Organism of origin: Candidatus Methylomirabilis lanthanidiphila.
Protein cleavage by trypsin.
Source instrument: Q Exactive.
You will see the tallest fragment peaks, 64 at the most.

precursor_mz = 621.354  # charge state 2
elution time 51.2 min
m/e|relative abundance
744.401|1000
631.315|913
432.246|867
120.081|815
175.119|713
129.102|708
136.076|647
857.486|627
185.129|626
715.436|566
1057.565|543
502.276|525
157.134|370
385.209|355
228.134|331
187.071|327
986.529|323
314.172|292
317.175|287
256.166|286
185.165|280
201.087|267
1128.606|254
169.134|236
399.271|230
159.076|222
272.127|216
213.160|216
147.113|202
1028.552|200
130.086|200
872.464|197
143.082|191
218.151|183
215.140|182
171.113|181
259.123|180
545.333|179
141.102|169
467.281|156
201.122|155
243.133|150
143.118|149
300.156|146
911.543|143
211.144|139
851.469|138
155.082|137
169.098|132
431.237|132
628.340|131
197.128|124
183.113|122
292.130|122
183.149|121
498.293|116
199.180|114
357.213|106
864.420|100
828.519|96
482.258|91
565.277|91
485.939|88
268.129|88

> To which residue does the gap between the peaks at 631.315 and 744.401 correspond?
The step is 113.086; leucine or isoleucine (L/I) has residue mass 113.084 and matches it.

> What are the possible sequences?
LAAELIEAAANR, 0.90

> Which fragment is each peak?
157.134 a2, 175.119 y1, 185.129 b2, 256.166 b3, 272.127 int AAE, 314.172 int AEL, 357.213 a4, 385.209 b4, 431.237 y4, 498.293 b5, 502.276 y5, 631.315 y6, 744.401 y7, 857.486 y8, 986.529 y9, 1057.565 y10, 1128.606 y11

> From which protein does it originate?
Small ribosomal subunit protein uS7 (rpsG, A0A564ZNY0), residues 120 to 131.